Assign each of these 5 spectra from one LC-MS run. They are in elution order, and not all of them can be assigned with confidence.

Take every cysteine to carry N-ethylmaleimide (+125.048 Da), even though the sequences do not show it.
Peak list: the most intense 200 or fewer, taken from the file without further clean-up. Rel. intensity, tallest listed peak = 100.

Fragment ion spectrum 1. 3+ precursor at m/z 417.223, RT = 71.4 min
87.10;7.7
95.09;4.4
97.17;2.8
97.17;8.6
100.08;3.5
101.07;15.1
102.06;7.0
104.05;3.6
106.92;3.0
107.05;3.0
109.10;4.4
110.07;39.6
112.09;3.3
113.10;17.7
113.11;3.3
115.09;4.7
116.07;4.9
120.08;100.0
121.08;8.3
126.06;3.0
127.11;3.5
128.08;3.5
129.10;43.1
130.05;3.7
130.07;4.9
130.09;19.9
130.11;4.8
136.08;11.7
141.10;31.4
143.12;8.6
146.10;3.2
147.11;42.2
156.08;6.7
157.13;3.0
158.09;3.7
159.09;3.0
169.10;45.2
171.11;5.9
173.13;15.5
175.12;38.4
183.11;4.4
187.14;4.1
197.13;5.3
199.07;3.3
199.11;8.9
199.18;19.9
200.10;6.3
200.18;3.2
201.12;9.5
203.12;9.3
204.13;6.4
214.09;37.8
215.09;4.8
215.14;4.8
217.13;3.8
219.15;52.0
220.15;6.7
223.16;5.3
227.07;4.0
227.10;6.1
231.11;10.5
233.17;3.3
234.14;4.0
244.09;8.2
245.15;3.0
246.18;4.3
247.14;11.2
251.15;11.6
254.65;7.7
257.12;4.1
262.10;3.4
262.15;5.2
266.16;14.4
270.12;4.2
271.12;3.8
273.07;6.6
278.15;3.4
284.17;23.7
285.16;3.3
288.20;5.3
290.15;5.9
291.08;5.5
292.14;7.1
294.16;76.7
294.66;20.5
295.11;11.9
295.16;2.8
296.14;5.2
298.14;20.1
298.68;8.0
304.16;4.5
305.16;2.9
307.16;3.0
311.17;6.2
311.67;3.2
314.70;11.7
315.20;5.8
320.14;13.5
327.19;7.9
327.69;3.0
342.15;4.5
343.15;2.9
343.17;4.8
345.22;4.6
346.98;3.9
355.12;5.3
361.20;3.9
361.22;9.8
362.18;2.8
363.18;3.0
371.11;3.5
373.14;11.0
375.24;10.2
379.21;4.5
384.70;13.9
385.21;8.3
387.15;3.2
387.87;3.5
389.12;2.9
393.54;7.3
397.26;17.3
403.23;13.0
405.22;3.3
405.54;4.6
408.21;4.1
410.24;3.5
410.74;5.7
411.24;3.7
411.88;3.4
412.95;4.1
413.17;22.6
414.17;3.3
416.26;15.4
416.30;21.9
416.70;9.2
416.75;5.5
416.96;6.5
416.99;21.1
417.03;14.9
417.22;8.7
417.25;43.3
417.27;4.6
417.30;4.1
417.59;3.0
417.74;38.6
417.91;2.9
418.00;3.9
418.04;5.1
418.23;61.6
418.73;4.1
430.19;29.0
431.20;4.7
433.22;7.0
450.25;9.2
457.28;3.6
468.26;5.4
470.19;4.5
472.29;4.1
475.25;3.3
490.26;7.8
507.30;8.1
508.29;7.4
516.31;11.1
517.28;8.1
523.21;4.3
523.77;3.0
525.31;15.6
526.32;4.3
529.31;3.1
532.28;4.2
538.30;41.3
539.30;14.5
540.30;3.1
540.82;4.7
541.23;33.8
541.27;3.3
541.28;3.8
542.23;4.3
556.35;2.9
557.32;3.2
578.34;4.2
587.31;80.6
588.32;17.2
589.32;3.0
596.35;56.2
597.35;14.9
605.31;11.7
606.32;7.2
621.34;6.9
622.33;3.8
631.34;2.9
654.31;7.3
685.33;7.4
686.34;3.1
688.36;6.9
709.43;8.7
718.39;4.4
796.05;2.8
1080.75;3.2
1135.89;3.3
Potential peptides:
1. [+26.0157]-AAEDQLAQIHK [probable, 85%]
2. something else [unlikely, 15%]
Protein's organism: Drosophila melanogaster
Order not fixed by the main ion series: A1-A2
Peak annotations: 147.11 = y1, 284.17 = y2, 397.26 = y3, 525.31 = y4, 596.35 = y5, 298.68 = y5²⁺, 709.43 = y6, 541.28 = y9²⁺, 169.10 = b2, 298.14 = b3, 413.17 = b4, 541.23 = b5, 654.31 = b6, 129.10 = y1-H2O, 130.09 = y1-NH3, 266.16 = y2-H2O, 507.30 = y4-H2O, 508.29 = y4-NH3, 254.65 = y4-NH3²⁺, 410.74 = y7-NH3²⁺, 532.28 = y9-H2O²⁺, 523.21 = b5-H2O, 141.10 = a2, 355.12 = internal-EDQ-H2O, 373.14 = internal-EDQ, 379.21 = internal-QIH, 450.25 = internal-AQIH, 101.07 = imm(Q), 102.06 = imm(E), 110.07 = imm(H), 411.24 = y7-NH3²⁺ isotope, 414.17 = b4 isotope, 526.32 = y4 isotope, 542.23 = b5 isotope, 597.35 = y5 isotope

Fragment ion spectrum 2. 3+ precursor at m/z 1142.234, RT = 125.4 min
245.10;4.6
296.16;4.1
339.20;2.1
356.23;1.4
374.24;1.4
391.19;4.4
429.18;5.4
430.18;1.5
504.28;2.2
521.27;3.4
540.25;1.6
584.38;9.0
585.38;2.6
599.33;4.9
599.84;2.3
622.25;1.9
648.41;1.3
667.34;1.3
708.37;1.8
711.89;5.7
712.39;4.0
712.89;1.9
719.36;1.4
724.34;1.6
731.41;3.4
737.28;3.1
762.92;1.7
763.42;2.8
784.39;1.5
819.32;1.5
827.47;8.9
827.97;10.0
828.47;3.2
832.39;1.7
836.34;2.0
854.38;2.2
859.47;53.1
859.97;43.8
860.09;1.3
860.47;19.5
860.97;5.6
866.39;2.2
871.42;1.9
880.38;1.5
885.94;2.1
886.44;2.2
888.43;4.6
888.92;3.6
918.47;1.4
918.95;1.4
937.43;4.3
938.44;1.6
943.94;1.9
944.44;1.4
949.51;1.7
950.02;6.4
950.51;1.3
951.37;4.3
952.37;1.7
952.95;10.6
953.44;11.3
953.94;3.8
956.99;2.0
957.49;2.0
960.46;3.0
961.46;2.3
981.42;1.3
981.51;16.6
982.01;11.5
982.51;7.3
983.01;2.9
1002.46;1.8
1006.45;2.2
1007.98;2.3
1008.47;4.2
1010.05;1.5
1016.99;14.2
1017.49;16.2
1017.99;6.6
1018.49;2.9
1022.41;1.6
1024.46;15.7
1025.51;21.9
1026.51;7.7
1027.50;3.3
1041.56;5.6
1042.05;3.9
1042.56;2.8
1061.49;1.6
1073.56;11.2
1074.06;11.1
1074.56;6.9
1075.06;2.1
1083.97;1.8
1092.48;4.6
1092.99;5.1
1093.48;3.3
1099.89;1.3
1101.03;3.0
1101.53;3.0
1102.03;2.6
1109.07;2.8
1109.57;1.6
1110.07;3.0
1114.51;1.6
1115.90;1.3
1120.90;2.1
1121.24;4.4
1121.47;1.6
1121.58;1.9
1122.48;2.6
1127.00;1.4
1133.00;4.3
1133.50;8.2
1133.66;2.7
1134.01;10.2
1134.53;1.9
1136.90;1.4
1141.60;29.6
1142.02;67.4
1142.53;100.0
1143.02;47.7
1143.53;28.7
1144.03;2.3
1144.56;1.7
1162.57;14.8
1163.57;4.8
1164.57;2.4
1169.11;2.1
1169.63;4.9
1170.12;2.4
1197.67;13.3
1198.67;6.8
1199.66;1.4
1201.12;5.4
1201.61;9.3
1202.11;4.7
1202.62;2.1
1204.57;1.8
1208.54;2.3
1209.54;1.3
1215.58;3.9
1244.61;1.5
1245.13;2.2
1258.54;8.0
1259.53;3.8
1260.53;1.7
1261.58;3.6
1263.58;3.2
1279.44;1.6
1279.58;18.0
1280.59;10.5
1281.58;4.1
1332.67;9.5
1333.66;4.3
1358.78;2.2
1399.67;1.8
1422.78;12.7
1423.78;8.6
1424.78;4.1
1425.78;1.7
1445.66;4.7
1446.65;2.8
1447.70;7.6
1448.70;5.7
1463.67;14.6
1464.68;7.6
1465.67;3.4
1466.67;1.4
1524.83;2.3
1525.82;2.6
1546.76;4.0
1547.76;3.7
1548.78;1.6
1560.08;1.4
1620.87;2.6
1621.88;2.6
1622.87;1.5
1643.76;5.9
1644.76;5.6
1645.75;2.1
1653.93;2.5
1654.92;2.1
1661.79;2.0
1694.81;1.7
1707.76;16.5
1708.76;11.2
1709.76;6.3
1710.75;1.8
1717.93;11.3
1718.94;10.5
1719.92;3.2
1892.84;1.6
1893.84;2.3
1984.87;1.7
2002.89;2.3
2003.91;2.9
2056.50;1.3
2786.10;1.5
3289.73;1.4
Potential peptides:
1. KISESSSMASPSAPSPM[+31.9898]PPTPQPQQIM[+15.9949]PLQVK [possible, 40%]
2. something else [possible, 60%]
Peak annotations: 374.24 = y3, 584.38 = y5, 731.41 = y6, 1197.67 = y10, 599.33 = y10²⁺, 1422.78 = y12, 711.89 = y12²⁺, 1620.87 = y14, 1717.93 = y15, 859.47 = y15²⁺, 719.36 = b7, 1008.47 = b10, 724.34 = b15²⁺, 1707.76 = b17, 854.38 = b17²⁺, 2002.89 = b20, 1114.51 = b22²⁺, 356.23 = y3-H2O, 827.47 = y7-NH3, 1358.78 = y12-CH4SO, 1653.93 = y15-CH4SO, 832.39 = b8-H2O, 1120.90 = p-CH4SO³⁺, 296.16 = internal-PPT, 339.20 = internal-PLQ, 521.27 = internal-PPTPQ, 585.38 = y5 isotope, 599.84 = y10²⁺ isotope, 712.39 = y12²⁺ isotope, 712.89 = y12²⁺ 2nd isotope, 828.47 = y7-NH3 isotope, 859.97 = y15²⁺ isotope, 860.47 = y15²⁺ 2nd isotope, 860.97 = y15²⁺ 3rd isotope, 1121.24 = p-CH4SO³⁺ isotope, 1121.58 = p-CH4SO³⁺ 2nd isotope, 1198.67 = y10 isotope, 1423.78 = y12 isotope, 1424.78 = y12 2nd isotope, 1425.78 = y12 3rd isotope, 1621.88 = y14 isotope, 1654.92 = y15-CH4SO isotope, 1708.76 = b17 isotope, 1709.76 = b17 2nd isotope, 1718.94 = y15 isotope, 2003.91 = b20 isotope

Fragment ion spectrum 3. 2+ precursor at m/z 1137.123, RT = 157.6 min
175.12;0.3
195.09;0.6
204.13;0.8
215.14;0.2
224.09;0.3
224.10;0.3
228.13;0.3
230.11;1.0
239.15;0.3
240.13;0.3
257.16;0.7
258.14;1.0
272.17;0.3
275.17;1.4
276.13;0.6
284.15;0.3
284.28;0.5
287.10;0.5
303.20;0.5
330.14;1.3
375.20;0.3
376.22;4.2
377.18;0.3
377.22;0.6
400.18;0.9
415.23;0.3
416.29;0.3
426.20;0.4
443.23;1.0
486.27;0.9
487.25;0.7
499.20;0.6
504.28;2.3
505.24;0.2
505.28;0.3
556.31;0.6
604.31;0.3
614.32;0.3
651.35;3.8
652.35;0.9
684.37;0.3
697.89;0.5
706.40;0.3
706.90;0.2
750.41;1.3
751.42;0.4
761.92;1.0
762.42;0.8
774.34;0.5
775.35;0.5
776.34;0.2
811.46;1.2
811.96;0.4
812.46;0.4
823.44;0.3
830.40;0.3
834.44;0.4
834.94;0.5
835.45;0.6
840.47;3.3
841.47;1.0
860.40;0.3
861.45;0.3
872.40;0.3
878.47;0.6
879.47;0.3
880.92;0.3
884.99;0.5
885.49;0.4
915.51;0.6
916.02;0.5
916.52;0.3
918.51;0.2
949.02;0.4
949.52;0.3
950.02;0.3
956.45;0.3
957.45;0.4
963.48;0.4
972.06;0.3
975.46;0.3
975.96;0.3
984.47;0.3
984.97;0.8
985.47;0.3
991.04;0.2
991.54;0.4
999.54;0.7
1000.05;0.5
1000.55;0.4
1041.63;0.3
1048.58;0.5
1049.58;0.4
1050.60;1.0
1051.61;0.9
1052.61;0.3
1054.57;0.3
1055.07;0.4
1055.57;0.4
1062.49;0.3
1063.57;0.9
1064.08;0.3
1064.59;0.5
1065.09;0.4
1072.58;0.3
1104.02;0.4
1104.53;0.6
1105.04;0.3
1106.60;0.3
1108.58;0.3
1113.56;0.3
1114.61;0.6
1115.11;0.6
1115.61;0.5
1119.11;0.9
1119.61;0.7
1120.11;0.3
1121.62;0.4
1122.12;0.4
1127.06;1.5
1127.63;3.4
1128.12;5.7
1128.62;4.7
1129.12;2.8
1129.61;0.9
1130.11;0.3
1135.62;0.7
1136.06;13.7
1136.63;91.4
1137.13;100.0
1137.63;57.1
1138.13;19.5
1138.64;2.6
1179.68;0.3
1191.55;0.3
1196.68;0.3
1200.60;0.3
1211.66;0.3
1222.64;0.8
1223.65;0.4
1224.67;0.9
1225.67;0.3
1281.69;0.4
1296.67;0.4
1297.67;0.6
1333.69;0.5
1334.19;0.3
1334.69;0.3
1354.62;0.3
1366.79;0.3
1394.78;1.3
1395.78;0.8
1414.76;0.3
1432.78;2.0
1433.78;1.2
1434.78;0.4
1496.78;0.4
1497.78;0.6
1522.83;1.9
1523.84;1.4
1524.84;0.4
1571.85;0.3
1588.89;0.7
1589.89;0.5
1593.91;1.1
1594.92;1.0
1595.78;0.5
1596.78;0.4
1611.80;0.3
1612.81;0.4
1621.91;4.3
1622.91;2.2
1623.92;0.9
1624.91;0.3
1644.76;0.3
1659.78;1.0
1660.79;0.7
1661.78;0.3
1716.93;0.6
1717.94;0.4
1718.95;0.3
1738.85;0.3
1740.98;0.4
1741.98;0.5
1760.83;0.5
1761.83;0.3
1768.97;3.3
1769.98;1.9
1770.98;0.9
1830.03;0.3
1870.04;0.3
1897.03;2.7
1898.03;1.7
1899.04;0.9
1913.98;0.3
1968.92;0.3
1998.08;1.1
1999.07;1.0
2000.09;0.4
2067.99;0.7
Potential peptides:
1. SGGQILQRPLSSGLQVFQTQK picked at isotope +1 [confident, 99%]
Order not fixed by the main ion series: S1-G2, G3-Q4, P9-L10
Peak annotations: 275.17 = y2, 376.22 = y3, 504.28 = y4, 651.35 = y5, 750.41 = y6, 878.47 = y7, 1048.58 = y9, 1222.64 = y11, 1432.78 = y13, 1588.89 = y14, 1716.93 = y15, 1830.03 = y16, 915.51 = y16²⁺, 972.06 = y17²⁺, 1064.59 = y19²⁺, 330.14 = b4, 443.23 = b5, 556.31 = b6, 684.37 = b7, 840.47 = b8, 1050.60 = b10, 1224.67 = b12, 1281.69 = b13, 1394.78 = b14, 697.89 = b14²⁺, 1522.83 = b15, 761.92 = b15²⁺, 1621.91 = b16, 811.46 = b16²⁺, 1768.97 = b17, 884.99 = b17²⁺, 1897.03 = b18, 949.02 = b18²⁺, 1998.08 = b19, 999.54 = b19²⁺, 1063.57 = b20²⁺, 257.16 = y2-H2O, 258.14 = y2-NH3, 486.27 = y4-H2O, 487.25 = y4-NH3, 861.45 = y7-NH3, 1414.76 = y13-H2O, 1571.85 = y14-NH3, 426.20 = b5-NH3, 823.44 = b8-NH3, 991.04 = b19-NH3²⁺, 1054.57 = b20-H2O²⁺, 415.23 = a5, 1196.68 = a12, 1366.79 = a14, 1593.91 = a16, 1740.98 = a17, 1128.12 = p-NH3²⁺, 1136.63 = p²⁺, 228.13 = internal-QV, 230.11 = internal-QT, 276.13 = internal-FQ, 375.20 = internal-QVF, 377.18 = internal-FQT, 505.24 = internal-FQTQ, 377.22 = y3 isotope, 505.28 = y4 isotope, 652.35 = y5 isotope, 751.42 = y6 isotope, 762.42 = b15²⁺ isotope, 811.96 = b16²⁺ isotope, 812.46 = b16²⁺ 2nd isotope, 841.47 = b8 isotope, 879.47 = y7 isotope, 885.49 = b17²⁺ isotope, 916.02 = y16²⁺ isotope, 916.52 = y16²⁺ 2nd isotope, 949.52 = b18²⁺ isotope, 950.02 = b18²⁺ 2nd isotope, 991.54 = b19-NH3²⁺ isotope, 1000.05 = b19²⁺ isotope, 1000.55 = b19²⁺ 2nd isotope, 1049.58 = y9 isotope, 1051.61 = b10 isotope, 1052.61 = b10 2nd isotope, 1055.07 = b20-H2O²⁺ isotope, 1055.57 = b20-H2O²⁺ 2nd isotope, 1064.08 = b20²⁺ isotope, 1065.09 = y19²⁺ isotope, 1128.62 = p-NH3²⁺ isotope, 1129.12 = p-NH3²⁺ 2nd isotope, 1129.61 = p-NH3²⁺ 3rd isotope, 1137.13 = p²⁺ isotope, 1137.63 = p²⁺ 2nd isotope, 1138.13 = p²⁺ 3rd isotope, 1223.65 = y11 isotope, 1225.67 = b12 isotope, 1395.78 = b14 isotope, 1433.78 = y13 isotope, 1434.78 = y13 2nd isotope, 1523.84 = b15 isotope, 1524.84 = b15 2nd isotope, 1589.89 = y14 isotope, 1594.92 = a16 isotope, 1622.91 = b16 isotope, 1623.92 = b16 2nd isotope, 1624.91 = b16 3rd isotope, 1717.94 = y15 isotope, 1718.95 = y15 2nd isotope, 1741.98 = a17 isotope, 1769.98 = b17 isotope, 1770.98 = b17 2nd isotope, 1898.03 = b18 isotope, 1899.04 = b18 2nd isotope, 1999.07 = b19 isotope, 2000.09 = b19 2nd isotope

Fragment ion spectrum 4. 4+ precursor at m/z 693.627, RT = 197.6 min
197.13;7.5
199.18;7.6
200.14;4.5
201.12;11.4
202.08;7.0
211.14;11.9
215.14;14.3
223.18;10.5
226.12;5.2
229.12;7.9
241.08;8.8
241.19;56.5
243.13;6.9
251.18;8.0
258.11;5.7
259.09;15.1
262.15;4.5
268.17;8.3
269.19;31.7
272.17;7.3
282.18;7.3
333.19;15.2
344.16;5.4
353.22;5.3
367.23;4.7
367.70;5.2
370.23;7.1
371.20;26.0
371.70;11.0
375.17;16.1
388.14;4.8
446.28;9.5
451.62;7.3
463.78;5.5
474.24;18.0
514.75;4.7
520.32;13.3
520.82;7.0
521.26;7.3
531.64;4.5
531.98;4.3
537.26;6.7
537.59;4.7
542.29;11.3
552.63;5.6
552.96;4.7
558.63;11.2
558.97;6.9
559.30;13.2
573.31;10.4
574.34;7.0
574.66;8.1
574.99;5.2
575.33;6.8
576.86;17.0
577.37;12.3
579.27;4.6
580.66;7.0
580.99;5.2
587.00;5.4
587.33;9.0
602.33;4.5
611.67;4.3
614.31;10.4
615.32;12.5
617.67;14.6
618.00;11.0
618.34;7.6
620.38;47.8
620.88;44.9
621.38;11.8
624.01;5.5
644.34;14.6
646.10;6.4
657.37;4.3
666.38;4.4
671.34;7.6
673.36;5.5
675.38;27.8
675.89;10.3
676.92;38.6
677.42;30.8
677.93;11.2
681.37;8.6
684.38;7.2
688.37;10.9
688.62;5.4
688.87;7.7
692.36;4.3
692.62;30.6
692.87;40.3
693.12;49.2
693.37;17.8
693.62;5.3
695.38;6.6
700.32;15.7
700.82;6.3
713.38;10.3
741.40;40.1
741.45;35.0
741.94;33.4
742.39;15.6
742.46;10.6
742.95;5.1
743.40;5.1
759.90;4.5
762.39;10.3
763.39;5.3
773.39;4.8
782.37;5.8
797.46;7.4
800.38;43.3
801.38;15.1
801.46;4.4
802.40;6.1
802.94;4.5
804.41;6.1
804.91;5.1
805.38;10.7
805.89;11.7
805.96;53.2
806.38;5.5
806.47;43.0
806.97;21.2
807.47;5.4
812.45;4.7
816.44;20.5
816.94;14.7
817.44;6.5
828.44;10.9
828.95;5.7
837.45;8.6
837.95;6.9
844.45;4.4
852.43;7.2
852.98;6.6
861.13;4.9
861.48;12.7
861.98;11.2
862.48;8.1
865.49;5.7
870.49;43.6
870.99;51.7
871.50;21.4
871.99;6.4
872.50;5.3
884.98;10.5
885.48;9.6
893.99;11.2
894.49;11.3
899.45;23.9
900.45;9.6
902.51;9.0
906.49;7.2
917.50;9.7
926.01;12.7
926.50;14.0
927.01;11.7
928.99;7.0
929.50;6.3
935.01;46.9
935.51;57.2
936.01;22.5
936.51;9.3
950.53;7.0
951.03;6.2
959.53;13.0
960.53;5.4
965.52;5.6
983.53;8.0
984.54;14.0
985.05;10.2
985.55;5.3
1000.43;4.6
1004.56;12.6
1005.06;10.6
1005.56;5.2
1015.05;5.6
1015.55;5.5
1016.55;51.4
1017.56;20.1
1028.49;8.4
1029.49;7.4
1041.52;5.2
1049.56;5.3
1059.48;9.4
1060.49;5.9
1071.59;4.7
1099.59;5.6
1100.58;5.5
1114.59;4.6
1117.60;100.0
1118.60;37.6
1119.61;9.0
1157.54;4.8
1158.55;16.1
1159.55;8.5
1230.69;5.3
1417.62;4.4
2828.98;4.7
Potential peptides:
1. VPITM[+15.9949]GFPVLLHHQSLIEPAVVCK picked at isotope +2 [confident, 99%]
Protein's organism: Drosophila melanogaster
Order not fixed by the main ion series: V1-P2, I3-G6, P8-V9, L11-S15, C23-K24
Peak annotations: 375.17 = y2, 474.24 = y3, 573.31 = y4, 644.34 = y5, 741.40 = y6, 371.20 = y6²⁺, 906.49 = y15²⁺, 1004.56 = y17²⁺, 197.13 = b2, 615.32 = b6, 762.39 = b7, 1071.59 = b10, 837.45 = b15²⁺, 558.63 = b15³⁺, 893.99 = b16²⁺, 950.53 = b17²⁺, 1015.05 = b18²⁺, 852.43 = y7-H2O, 965.52 = y8-H2O, 828.44 = b15-H2O²⁺, 884.98 = b16-H2O²⁺, 587.33 = a6, 371.70 = y6²⁺ isotope, 558.97 = b15³⁺ isotope, 559.30 = b15³⁺ 2nd isotope, 763.39 = b7 isotope, 828.95 = b15-H2O²⁺ isotope, 837.95 = b15²⁺ isotope, 885.48 = b16-H2O²⁺ isotope, 894.49 = b16²⁺ isotope, 951.03 = b17²⁺ isotope, 1005.06 = y17²⁺ isotope, 1005.56 = y17²⁺ 2nd isotope, 1015.55 = b18²⁺ isotope

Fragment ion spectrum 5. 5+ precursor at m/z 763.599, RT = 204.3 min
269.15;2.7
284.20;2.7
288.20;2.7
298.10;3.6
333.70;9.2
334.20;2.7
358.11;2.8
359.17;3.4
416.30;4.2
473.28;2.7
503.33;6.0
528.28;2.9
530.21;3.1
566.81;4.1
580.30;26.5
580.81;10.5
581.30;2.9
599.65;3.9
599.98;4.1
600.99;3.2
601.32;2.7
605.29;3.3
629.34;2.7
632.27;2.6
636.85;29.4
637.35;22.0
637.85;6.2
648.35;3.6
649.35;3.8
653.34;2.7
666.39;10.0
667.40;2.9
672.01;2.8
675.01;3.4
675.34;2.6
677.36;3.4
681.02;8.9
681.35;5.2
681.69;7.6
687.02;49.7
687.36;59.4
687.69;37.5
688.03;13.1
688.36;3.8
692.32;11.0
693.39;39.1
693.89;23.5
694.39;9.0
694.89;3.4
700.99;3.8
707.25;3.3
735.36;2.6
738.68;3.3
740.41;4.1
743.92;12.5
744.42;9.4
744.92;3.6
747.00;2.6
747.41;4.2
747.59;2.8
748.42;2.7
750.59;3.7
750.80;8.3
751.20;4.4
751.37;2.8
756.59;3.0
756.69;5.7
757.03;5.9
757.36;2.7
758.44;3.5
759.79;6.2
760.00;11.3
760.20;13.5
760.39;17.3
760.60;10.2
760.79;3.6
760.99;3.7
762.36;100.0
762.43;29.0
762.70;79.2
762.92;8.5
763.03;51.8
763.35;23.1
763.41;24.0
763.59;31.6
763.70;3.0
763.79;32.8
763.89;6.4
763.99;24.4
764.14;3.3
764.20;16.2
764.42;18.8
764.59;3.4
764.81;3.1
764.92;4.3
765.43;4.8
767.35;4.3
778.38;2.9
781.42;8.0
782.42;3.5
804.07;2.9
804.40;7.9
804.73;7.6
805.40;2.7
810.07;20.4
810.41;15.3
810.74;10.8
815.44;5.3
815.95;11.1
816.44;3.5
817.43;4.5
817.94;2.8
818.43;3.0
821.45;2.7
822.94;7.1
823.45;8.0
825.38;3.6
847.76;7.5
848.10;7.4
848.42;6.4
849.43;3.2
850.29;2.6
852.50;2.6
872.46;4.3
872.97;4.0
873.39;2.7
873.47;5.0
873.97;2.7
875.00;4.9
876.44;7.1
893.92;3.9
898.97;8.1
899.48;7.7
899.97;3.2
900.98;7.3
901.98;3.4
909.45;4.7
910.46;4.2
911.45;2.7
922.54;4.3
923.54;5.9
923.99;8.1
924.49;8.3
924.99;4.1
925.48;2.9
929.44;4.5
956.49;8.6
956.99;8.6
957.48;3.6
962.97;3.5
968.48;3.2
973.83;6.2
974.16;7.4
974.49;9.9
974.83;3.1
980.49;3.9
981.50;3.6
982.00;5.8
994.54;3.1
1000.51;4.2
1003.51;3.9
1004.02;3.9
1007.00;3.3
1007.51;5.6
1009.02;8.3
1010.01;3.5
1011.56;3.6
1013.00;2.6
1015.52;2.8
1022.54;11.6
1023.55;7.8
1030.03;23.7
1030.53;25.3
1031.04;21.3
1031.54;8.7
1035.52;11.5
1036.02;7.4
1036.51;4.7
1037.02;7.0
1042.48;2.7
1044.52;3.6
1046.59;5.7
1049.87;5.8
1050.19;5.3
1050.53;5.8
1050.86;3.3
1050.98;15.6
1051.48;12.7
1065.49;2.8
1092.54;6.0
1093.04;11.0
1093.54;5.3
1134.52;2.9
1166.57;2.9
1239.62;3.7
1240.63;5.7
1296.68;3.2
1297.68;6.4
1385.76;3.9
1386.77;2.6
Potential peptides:
1. RFNTYLNLHLLPFNGTDYM[+15.9949]PRPLEIDYSLKR picked at isotope +1 [confident, 98%]
Order not fixed by the main ion series: R1-N7, P12-F13, P20-E24, L29-R31
Peak annotations: 416.30 = y3, 503.33 = y4, 666.39 = y5, 333.70 = y5²⁺, 781.42 = y6, 743.92 = y12²⁺, 817.43 = y13²⁺, 898.97 = y14²⁺, 599.65 = y14³⁺, 956.49 = y15²⁺, 1007.00 = y16²⁺, 1035.52 = y17²⁺, 1092.54 = y18²⁺, 810.07 = y20³⁺, 847.76 = y21³⁺, 909.45 = b7, 1022.54 = b8, 580.30 = b9²⁺, 636.85 = b10²⁺, 1385.76 = b11, 693.39 = b11²⁺, 815.44 = b13²⁺, 872.46 = b14²⁺, 900.98 = b15²⁺, 1009.02 = b17²⁺, 973.83 = b24³⁺, 1049.87 = b26³⁺, 924.49 = y15-CH4SO²⁺, 1000.51 = b17-NH3²⁺, 994.54 = a8, 750.59 = p-CH4SO⁵⁺, 759.79 = p-H2O⁵⁺, 760.00 = p-NH3⁵⁺, 359.17 = internal-PFN, 632.27 = internal-PFNGTD, 334.20 = y5²⁺ isotope, 580.81 = b9²⁺ isotope, 581.30 = b9²⁺ 2nd isotope, 599.98 = y14³⁺ isotope, 637.35 = b10²⁺ isotope, 637.85 = b10²⁺ 2nd isotope, 667.40 = y5 isotope, 693.89 = b11²⁺ isotope, 694.39 = b11²⁺ 2nd isotope, 694.89 = b11²⁺ 3rd isotope, 744.42 = y12²⁺ isotope, 744.92 = y12²⁺ 2nd isotope, 750.80 = p-CH4SO⁵⁺ isotope, 760.20 = p-NH3⁵⁺ isotope, 760.39 = p-NH3⁵⁺ 2nd isotope, 760.60 = p-NH3⁵⁺ 3rd isotope, 810.41 = y20³⁺ isotope, 810.74 = y20³⁺ 2nd isotope, 815.95 = b13²⁺ isotope, 817.94 = y13²⁺ isotope, 848.10 = y21³⁺ isotope, 872.97 = b14²⁺ isotope, 873.47 = b14²⁺ 2nd isotope, 873.97 = b14²⁺ 3rd isotope, 899.48 = y14²⁺ isotope, 910.46 = b7 isotope, 924.99 = y15-CH4SO²⁺ isotope, 925.48 = y15-CH4SO²⁺ 2nd isotope, 956.99 = y15²⁺ isotope, 957.48 = y15²⁺ 2nd isotope, 974.16 = b24³⁺ isotope, 974.49 = b24³⁺ 2nd isotope, 974.83 = b24³⁺ 3rd isotope, 1007.51 = y16²⁺ isotope, 1023.55 = b8 isotope, 1036.02 = y17²⁺ isotope, 1093.04 = y18²⁺ isotope, 1093.54 = y18²⁺ 2nd isotope, 1386.77 = b11 isotope

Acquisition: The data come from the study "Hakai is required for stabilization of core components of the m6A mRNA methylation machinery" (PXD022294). organism=Drosophila melanogaster. Experimental condition: strain: S2R+; material: cells; genotype: control knockdown (lacZ dsRNA). Digestion was done with trypsin. Note that the data were acquired on Q Exactive Plus with HCD fragmentation.